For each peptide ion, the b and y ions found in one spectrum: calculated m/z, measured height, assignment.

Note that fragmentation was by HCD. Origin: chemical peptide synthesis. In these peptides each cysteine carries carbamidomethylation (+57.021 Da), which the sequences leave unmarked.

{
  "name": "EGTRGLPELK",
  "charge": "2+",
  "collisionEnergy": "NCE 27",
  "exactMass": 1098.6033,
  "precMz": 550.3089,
  "mz_array": [147.113,260.197,356.193,389.239,420.714,444.220,477.256,485.788,486.292,614.326,656.398,711.378,840.421,953.505],
  "intensity_array": [400,910,30,10,80,20,60,340,300,200,30,40,1000,370],
  "ion": ["y1","y2","b7 2+","y3","b8 2+","b4","b9 2+","y9 2+","y4","b6","y6","b7","b8","b9"]
}

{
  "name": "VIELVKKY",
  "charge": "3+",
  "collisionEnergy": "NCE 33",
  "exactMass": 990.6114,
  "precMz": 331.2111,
  "mz_array": [182.081,213.160,269.173,310.176,325.715,342.202,390.237,438.271,446.779,455.286,537.340,650.424,779.466],
  "intensity_array": [270,170,50,1000,90,160,50,790,80,20,320,320,230],
  "ion": ["y1","b2","y4 2+","y2","y5 2+","b3","y6 2+","y3","y7 2+","b4","y4","y5","y6"]
}

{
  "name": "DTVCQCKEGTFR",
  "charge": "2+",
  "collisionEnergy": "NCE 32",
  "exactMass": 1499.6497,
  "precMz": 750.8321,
  "mz_array": [175.119,217.082,316.150,322.187,423.235,449.216,480.257,593.261,609.299,642.795,693.319,737.394,897.425,1025.483,1185.514,1284.582],
  "intensity_array": [700,400,150,150,100,100,600,1000,600,550,400,300,850,600,1000,200],
  "ion": ["y1","b2","b3","y2","y3","y7 2+","y4","y9 2+","y5","y10 2+","y11 2+","y6","y7","y8","y9","y10"]
}

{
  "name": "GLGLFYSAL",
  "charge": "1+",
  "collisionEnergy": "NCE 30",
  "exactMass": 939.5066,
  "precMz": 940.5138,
  "mz_array": [132.102,171.113,203.139,228.134,290.171,341.218,453.234,488.287,651.350,738.382,809.419],
  "intensity_array": [70,270,300,1000,250,680,350,500,140,90,70],
  "ion": ["y1","b2","y2","b3","y3","b4","y4","b5","b6","b7","b8"]
}

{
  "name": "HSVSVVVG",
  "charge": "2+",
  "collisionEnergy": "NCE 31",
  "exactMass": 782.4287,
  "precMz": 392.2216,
  "mz_array": [175.108,225.098,324.167,411.199,510.267,609.336],
  "intensity_array": [683,500,390,366,1000,476],
  "ion": ["y2","b2","b3","b4","b5","b6"]
}

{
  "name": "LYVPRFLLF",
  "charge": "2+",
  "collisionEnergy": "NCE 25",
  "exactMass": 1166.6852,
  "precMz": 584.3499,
  "mz_array": [166.086,277.155,279.170,376.223,396.742,446.276,501.810,776.445,792.477,889.529,891.545,1002.614,1054.608],
  "intensity_array": [160,680,70,90,30,60,20,30,1000,190,470,200,90],
  "ion": ["y1","b2","y2","b3","y6 2+","y7 2+","b8 2+","b6","y6","b7","y7","b8","y8"]
}

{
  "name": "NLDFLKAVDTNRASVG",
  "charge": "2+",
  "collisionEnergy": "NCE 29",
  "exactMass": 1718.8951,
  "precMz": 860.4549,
  "mz_array": [175.108,228.134,343.161,489.278,490.230,559.302,603.321,615.844,689.378,694.370,704.369,729.889,731.409,746.891,773.405,802.446,803.433,819.396,822.939,901.514,918.464,989.501,1016.541,1117.589,1230.680,1377.749,1492.775],
  "intensity_array": [10,550,440,30,470,140,220,60,240,70,400,50,20,240,130,180,110,410,170,120,470,1000,120,720,240,80,100],
  "ion": ["y2","b2","b3","y5","b4","y11 2+","y6","y12 2+","y13 2+","b12 2+","y7","b13 2+","b6","y14 2+","b14 2+","b7","y15 2+","y8","b15 2+","b8","y9","y10","b9","b10","y12","y13","y14"]
}

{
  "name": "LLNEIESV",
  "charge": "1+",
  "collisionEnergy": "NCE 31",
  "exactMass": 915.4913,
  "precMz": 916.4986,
  "mz_array": [118.086,205.118,227.175,334.161,341.218,470.261,583.345,712.388],
  "intensity_array": [30,50,270,30,440,1000,110,50],
  "ion": ["y1","y2","b2","y3","b3","b4","b5","b6"]
}

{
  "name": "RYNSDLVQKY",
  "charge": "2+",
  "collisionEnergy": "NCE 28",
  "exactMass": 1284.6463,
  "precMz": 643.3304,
  "mz_array": [182.081,310.176,318.640,375.182,424.717,434.215,438.235,521.247,537.303,552.793,636.274,650.387,749.358,848.426,976.485,1104.580],
  "intensity_array": [40,360,20,30,40,20,80,10,30,20,290,40,450,810,1000,50],
  "ion": ["y1","y2","b5 2+","b6 2+","b7 2+","b3","y3","b4","y4","b9 2+","b5","y5","b6","b7","b8","b9"]
}